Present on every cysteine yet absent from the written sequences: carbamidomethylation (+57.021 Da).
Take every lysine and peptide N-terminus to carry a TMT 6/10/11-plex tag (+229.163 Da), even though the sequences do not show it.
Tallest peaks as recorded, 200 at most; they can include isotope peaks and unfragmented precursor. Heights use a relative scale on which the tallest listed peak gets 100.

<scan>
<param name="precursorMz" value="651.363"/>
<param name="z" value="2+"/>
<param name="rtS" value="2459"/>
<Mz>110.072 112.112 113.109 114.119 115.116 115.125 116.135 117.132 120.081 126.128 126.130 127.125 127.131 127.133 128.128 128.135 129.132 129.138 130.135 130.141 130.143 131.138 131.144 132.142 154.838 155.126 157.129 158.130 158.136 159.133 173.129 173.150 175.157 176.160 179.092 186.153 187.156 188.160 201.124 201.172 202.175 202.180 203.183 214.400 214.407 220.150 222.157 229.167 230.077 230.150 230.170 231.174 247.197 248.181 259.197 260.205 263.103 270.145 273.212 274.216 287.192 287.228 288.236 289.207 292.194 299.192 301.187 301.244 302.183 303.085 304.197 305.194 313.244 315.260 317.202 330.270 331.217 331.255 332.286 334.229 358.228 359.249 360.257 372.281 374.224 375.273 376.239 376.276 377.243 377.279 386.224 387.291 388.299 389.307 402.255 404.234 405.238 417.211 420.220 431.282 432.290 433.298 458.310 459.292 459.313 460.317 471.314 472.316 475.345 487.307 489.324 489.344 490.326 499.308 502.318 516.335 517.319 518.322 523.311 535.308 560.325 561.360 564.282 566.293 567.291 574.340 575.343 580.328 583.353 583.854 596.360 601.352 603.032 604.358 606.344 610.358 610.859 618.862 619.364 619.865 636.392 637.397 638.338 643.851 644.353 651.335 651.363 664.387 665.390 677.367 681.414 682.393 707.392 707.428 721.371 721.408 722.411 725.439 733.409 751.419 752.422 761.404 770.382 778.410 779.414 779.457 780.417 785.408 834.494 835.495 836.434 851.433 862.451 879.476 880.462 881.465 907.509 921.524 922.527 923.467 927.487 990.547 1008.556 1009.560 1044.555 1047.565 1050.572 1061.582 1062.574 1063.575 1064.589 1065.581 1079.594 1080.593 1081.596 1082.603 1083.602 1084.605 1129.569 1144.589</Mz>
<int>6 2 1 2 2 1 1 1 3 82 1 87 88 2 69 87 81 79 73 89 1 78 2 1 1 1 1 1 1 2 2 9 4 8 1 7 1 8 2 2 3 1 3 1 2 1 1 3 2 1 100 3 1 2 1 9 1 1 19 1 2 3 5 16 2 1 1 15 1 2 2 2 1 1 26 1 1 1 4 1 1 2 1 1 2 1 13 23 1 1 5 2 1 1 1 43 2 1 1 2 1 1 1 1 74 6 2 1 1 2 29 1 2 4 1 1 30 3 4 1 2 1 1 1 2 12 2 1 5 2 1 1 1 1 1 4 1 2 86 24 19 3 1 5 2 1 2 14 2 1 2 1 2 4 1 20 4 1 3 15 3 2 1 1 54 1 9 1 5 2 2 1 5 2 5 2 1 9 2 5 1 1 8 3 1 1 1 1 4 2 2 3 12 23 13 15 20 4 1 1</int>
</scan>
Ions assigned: 120.081 -> immonium F, 126.128 -> tag reporter, 126.130 -> tag reporter, 127.125 -> tag reporter, 127.131 -> tag reporter, 127.133 -> tag reporter, 128.128 -> tag reporter, 128.135 -> tag reporter, 129.132 -> tag reporter, 129.138 -> tag reporter, 130.135 -> tag reporter, 130.141 -> tag reporter, 130.143 -> tag reporter, 131.138 -> tag reporter, 131.144 -> tag reporter, 132.142 -> tag reporter 13C, 230.170 -> whole tag, 231.174 -> whole tag 13C, 289.207 -> a1, 317.202 -> b1, 359.249 -> y1-NH3, 376.239 -> a2, 376.276 -> y1, 377.243 -> a2 13C, 377.279 -> y1 13C, 386.224 -> b2-H2O, 404.234 -> b2, 405.238 -> b2 13C, 459.313 -> y2-CH4SO, 460.317 -> y2-CH4SO 13C, 489.324 -> a3, 490.326 -> a3 13C, 499.308 -> b3-H2O, 517.319 -> b3, 518.322 -> b3 13C, 523.311 -> y2, 574.340 -> y3-CH4SO, 575.343 -> y3-CH4SO 13C, 619.364 -> precursor-CH4SO 2+, 619.865 -> precursor-CH4SO 2+ 13C, 636.392 -> a4, 637.397 -> a4 13C, 638.338 -> y3, 651.363 -> precursor 2+, 664.387 -> b4, 665.390 -> b4 13C, 721.408 -> y4-CH4SO, 722.411 -> y4-CH4SO 13C, 751.419 -> a5, 752.422 -> a5 13C, 761.404 -> b5-H2O, 779.414 -> b5, 780.417 -> b5 13C, 785.408 -> y4, 834.494 -> y5-CH4SO, 835.495 -> y5-CH4SO 13C, 862.451 -> b6-CH4SO, 921.524 -> y6-CH4SO, 922.527 -> y6-CH4SO 13C
Best match: SSIFDM[Oxidation]K
Estimated confidence: high
Formula: C52[13C]8H98N10[15N]2O17S
Calculated mass: 1300.7103 Da
Intensity explained: 80%
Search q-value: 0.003
Precursor neutral mass: 1300.711 Da
Stretches of unproven order: none

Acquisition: The biological source of the sample is Plasmodium falciparum. The enzyme used for digestion was trypsin. Data were collected with HCD fragmentation on Q Exactive.